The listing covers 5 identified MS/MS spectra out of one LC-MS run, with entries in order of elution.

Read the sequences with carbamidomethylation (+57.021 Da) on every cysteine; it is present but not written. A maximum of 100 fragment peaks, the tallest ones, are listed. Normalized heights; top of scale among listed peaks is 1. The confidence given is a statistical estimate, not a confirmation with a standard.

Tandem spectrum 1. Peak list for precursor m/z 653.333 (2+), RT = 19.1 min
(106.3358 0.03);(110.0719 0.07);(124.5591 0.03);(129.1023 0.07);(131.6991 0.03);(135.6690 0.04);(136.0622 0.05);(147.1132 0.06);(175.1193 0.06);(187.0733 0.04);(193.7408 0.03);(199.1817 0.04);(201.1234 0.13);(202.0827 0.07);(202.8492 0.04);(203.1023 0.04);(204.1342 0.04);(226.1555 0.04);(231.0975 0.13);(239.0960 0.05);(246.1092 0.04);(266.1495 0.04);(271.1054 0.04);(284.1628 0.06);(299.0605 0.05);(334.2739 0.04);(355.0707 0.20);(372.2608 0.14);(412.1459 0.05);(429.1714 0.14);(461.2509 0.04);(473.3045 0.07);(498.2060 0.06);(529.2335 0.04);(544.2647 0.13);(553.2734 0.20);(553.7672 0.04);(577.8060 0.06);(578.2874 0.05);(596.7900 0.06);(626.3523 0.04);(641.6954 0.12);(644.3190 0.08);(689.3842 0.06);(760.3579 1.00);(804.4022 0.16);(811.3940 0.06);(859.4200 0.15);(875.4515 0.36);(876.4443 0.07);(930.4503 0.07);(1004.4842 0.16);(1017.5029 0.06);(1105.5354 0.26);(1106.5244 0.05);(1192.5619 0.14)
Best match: LSTEADTDTPKK (99%)
Modified residues: none | Share of listed intensity explained: 39%
Fragment matches: 147.1132: y1, 372.2608: y3, 473.3045: y4, 689.3842: y6, 804.4022: y7, 875.4515: y8, 1004.4842: y9, 1105.5354: y10, 553.2734: y10^2+, 1192.5619: y11, 596.7900: y11^2+, 201.1234: b2, 129.1023: y1-H2O, 544.2647: y10-H2O^2+, 284.1628: b3-H2O, 644.3190: parent-H2O^2+

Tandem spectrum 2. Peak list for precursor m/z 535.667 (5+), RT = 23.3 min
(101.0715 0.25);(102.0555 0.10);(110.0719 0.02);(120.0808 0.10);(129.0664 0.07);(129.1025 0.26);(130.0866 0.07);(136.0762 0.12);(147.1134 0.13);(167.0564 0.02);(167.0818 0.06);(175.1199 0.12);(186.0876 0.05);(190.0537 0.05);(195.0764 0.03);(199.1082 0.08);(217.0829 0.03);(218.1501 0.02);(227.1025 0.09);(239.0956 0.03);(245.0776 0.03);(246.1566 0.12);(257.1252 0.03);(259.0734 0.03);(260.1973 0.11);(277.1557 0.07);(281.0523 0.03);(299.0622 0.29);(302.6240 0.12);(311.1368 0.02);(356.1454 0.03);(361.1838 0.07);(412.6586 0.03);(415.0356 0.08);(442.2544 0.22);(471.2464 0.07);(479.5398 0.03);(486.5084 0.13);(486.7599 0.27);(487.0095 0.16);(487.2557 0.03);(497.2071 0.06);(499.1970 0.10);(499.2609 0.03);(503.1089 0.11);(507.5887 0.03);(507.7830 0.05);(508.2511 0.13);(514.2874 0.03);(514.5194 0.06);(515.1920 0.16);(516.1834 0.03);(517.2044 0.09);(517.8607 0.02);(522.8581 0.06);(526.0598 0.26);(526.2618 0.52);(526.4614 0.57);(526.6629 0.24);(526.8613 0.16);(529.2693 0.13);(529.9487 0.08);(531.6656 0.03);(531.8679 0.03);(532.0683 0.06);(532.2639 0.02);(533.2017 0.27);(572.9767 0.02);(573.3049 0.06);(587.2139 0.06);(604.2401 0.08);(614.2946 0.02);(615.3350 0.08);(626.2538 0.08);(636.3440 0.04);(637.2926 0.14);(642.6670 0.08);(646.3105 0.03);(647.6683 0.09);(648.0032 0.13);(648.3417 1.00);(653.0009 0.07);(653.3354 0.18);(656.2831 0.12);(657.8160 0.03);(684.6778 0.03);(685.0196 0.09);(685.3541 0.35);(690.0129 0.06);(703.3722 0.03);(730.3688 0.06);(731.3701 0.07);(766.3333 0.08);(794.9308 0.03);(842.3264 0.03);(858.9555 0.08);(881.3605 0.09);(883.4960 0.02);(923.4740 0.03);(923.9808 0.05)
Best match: EM[Oxidation]ANAAQPEESTKKEGVKDTPQAAK (90%)
Modified residues: oxidation on M2 | Share of listed intensity explained: 29%
Fragment matches: 147.1134: y1, 218.1501: y2, 615.3350: y6, 730.3688: y7, 507.7830: y10^2+, 636.3440: y12^2+, 858.9555: y16^2+, 572.9767: y16^3+, 923.4740: y17^2+, 648.3417: y18^3+, 533.2017: b5, 604.2401: b6, 129.1025: y1-H2O, 130.0866: y1-NH3, 499.2609: y10-NH3^2+, 259.0734: b2-H2O, 515.1920: b5-H2O, 516.1834: b5-NH3, 587.2139: b6-NH3, 102.0555: a1, 532.0683: parent-H2O^5+, 532.2639: parent-NH3^5+, 257.1252: internal-ANA, 356.1454: internal-PEE, 101.0715: Imm-Q, 923.9808: y17^2+ M+1

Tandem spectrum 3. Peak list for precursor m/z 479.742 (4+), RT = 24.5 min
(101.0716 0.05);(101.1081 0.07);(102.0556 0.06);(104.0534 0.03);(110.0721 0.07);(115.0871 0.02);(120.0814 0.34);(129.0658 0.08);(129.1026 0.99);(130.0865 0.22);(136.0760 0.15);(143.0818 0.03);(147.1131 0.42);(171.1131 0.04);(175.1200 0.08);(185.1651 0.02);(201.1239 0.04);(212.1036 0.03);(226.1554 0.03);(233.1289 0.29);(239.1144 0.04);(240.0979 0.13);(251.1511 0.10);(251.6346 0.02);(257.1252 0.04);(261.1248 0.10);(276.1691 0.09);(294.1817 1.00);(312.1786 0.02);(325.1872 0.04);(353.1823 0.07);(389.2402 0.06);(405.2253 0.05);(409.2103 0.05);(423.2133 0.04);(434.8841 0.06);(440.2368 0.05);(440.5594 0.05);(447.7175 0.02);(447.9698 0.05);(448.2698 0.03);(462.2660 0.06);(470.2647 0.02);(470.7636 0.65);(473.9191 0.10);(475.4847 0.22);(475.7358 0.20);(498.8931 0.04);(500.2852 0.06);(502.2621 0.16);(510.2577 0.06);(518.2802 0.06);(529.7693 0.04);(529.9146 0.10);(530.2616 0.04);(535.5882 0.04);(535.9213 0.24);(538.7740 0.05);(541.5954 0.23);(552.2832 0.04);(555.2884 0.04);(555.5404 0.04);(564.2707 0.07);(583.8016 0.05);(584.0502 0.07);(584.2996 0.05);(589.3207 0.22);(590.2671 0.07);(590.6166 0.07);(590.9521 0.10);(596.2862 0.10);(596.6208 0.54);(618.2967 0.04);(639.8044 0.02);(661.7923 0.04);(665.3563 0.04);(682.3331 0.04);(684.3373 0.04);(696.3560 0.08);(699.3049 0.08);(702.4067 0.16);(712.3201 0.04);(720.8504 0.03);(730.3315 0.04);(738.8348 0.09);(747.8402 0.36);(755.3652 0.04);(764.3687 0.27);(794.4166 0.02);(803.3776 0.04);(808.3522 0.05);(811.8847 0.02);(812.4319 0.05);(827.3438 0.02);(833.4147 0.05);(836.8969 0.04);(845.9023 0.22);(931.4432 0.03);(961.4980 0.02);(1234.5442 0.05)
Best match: KPYSSRLEKDDSTDFK (99%)
Modified residues: none | Share of listed intensity explained: 52%
Fragment matches: 147.1131: y1, 294.1817: y2, 409.2103: y3, 510.2577: y4, 712.3201: y6, 827.3438: y7, 720.8504: y12^2+, 764.3687: y13^2+, 845.9023: y14^2+, 564.2707: y14^3+, 596.6208: y15^3+, 447.7175: y15^4+, 226.1554: b2, 440.5594: b11^3+, 811.8847: b14^2+, 541.5954: b14^3+, 590.6166: b15^3+, 129.1026: y1-H2O, 130.0865: y1-NH3, 276.1691: y2-H2O, 755.3652: y13-H2O^2+, 836.8969: y14-H2O^2+, 803.3776: b14-NH3^2+, 101.1081: a1, 475.4847: parent-NH3^4+, 102.0556: Imm-E, 120.0814: Imm-F, 136.0760: Imm-Y, 447.9698: y15^4+ M+1, 475.7358: parent-NH3^4+ M+1, 590.9521: b15^3+ M+1

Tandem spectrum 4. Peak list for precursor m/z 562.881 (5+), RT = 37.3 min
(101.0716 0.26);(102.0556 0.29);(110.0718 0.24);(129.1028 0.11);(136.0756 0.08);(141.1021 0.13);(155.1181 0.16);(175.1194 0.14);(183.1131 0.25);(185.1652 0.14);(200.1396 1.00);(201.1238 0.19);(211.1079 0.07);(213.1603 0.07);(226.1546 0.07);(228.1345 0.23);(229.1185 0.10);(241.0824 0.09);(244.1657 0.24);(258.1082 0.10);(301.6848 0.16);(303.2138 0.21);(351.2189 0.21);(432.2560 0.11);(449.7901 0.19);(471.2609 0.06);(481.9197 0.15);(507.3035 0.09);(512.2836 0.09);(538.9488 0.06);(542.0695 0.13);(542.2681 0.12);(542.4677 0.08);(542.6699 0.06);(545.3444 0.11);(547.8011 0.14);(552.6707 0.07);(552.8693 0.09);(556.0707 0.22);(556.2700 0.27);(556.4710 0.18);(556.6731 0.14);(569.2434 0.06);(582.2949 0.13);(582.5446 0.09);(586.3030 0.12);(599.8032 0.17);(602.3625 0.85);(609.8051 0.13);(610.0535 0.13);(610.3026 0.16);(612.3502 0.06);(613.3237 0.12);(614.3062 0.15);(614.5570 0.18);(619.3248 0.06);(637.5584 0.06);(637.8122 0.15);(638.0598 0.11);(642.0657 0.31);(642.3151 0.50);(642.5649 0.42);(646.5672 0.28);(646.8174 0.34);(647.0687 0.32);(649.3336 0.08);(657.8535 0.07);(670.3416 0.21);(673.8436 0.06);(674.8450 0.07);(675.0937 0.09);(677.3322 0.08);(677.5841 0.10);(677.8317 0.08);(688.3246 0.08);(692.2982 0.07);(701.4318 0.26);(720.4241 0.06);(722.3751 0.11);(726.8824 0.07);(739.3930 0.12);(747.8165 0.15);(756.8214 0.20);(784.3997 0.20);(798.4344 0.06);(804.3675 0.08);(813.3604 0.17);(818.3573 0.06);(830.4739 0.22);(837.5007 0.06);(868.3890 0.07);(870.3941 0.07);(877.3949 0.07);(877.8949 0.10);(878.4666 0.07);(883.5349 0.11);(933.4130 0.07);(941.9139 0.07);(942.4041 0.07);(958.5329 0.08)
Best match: NLEEGHSSTVAAHYNELQEVGLEKR (99%)
Modified residues: none | Share of listed intensity explained: 33%
Fragment matches: 175.1194: y1, 303.2138: y2, 432.2560: y3, 545.3444: y4, 602.3625: y5, 301.6848: y5^2+, 701.4318: y6, 351.2189: y6^2+, 830.4739: y7, 958.5329: y8, 657.8535: y11^2+, 739.3930: y12^2+, 538.9488: y13^3+, 586.3030: y15^3+, 619.3248: y16^3+, 228.1345: b2, 870.3941: b16^2+, 471.2609: y8-NH3^2+, 211.1079: b2-NH3, 200.1396: a2, 101.0716: Imm-Q, 102.0556: Imm-E, 110.0718: Imm-H, 136.0756: Imm-Y

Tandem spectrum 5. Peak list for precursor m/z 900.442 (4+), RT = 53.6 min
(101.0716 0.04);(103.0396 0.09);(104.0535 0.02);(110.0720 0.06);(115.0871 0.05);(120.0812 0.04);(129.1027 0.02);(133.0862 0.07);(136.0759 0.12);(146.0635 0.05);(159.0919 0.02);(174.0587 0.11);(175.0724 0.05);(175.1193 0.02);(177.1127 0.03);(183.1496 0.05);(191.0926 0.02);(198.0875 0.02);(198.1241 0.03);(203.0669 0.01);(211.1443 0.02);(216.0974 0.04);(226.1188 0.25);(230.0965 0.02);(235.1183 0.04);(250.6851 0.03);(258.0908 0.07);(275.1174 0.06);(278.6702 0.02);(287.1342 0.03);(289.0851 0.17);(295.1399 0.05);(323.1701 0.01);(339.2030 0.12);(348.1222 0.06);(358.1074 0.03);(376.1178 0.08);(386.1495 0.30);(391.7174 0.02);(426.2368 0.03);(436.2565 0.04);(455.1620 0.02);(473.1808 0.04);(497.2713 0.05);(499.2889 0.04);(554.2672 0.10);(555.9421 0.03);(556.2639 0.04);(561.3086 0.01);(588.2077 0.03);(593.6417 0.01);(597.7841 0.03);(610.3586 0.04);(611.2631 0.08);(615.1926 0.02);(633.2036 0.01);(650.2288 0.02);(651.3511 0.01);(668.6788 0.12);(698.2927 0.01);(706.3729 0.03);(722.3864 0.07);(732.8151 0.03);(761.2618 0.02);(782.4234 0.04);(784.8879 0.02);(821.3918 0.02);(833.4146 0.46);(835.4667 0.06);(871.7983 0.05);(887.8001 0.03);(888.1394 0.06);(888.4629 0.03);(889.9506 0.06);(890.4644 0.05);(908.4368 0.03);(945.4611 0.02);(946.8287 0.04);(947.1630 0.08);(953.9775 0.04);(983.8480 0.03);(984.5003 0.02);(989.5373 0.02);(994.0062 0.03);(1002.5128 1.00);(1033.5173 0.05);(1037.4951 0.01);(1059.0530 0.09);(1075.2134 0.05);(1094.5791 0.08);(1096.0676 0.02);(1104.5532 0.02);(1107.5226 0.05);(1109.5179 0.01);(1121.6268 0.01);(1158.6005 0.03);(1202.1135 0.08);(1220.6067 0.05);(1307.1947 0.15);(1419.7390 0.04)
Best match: [Acetyl]-MDSPCQPQPLSQALPQLPGSSSEPLEPEPGRAR (99%)
Modified residues: acetylation on the N-terminus | Share of listed intensity explained: 74%
Fragment matches: 175.1193: y1, 278.6702: y5^2+, 782.4234: y7, 391.7174: y7^2+, 561.3086: y10^2+, 784.8879: y15^2+, 833.4146: y16^2+, 555.9421: y16^3+, 889.9506: y17^2+, 593.6417: y17^3+, 953.9775: y18^2+, 1002.5128: y19^2+, 668.6788: y19^3+, 1059.0530: y20^2+, 706.3729: y20^3+, 1094.5791: y21^2+, 1158.6005: y22^2+, 1202.1135: y23^2+, 1307.1947: y25^2+, 871.7983: y25^3+, 1419.7390: y27^2+, 946.8287: y27^3+, 1075.2134: y30^3+, 174.0587: b1, 289.0851: b2, 376.1178: b3, 633.2036: b5, 761.2618: b6, 945.4611: y18-NH3^2+, 994.0062: y19-NH3^2+, 358.1074: b3-H2O, 455.1620: b4-H2O, 615.1926: b5-H2O, 146.0635: a1, 348.1222: a3, 175.0724: internal-SS, 183.1496: internal-PL-CO, 198.0875: internal-SQ-H2O, 198.1241: internal-QP-CO, 203.0669: internal-DS, 211.1443: internal-PL, 216.0974: internal-SQ, 226.1188: internal-QP, 230.0965: internal-PC-CO, 258.0908: internal-PC, 287.1342: internal-SQA, 323.1701: internal-PQP, 339.2030: internal-QPL, 386.1495: internal-PCQ, 426.2368: internal-QPLS, 436.2565: internal-PQPL, 473.1808: internal-SPCQ, 497.2713: internal-PLSQA, 610.3586: internal-PLSQAL, 611.2631: internal-PCQPQ, 651.3511: internal-PQPLSQ, 101.0716: Imm-Q, 104.0535: Imm-M, 947.1630: y27^3+ M+1

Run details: Biological source: Homo sapiens. Sample details: strain: HEK293T; medium: DMEM with 10% fetal calf serum and 2 mM glutamine; method: Q Exactive, HCD, label-free. Digested with trypsin. Fragmentation by HCD.